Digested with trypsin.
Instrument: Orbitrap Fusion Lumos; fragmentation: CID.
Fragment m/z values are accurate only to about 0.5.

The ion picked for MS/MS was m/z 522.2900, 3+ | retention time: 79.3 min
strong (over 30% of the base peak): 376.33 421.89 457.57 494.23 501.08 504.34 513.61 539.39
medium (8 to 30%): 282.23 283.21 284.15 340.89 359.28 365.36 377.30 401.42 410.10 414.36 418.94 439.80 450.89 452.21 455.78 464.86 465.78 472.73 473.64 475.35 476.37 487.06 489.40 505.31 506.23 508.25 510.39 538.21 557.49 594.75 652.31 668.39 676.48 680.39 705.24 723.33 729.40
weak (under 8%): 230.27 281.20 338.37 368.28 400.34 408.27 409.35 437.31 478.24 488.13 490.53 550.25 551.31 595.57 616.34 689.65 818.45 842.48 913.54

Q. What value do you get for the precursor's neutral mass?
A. By the relation M = (m/z − 1.00728) × 3, M is 1563.848 Da.

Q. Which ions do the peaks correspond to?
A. 452.21 (y3), 539.39 (y4), 652.31 (y5), 723.33 (y6), 418.94 (y7^2), 475.35 (y8^2), 616.34 (b4), 729.40 (b5), 842.48 (b6), 421.89 (b6^2), 913.54 (b7), 457.57 (b7^2), 513.61 (b8^2), 557.49 (b9^2), 818.45 (y7-18)

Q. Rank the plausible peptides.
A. (tmt)-AEDAIIALSNYR, 0.99